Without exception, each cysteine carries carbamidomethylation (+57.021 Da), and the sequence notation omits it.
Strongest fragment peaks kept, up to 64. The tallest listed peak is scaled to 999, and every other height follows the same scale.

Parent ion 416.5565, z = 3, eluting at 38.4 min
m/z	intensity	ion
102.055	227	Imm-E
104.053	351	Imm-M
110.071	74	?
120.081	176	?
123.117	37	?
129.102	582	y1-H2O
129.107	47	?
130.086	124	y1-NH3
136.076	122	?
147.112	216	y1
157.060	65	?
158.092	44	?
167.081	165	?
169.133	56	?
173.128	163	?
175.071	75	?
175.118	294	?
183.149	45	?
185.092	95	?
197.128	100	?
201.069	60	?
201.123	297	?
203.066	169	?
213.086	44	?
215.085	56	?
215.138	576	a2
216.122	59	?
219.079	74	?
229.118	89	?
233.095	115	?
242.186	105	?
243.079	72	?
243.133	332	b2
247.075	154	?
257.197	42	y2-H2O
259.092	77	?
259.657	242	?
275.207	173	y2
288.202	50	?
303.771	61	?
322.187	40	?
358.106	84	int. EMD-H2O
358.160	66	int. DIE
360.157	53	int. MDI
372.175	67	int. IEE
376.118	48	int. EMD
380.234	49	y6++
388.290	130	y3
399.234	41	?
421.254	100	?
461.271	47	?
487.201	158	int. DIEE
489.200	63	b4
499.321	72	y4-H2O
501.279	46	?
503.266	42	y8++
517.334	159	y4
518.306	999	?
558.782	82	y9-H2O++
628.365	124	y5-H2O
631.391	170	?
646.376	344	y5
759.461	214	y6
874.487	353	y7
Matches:
#1 LEMDIEELKK (high, 99%)
Modified residues: none | Calculated mass: 1246.6479 Da | Bonds covered: 8 of 9 | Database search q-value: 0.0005 | Order not shown by the fragments: L1-E2

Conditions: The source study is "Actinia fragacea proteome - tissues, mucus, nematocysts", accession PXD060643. The sample material stems from Actinia fragacea. Sample conditions: extract: SDT buffer protein extract, trypsin digest. The protease here was trypsin. Mass spectrometer used: Q Exactive HF.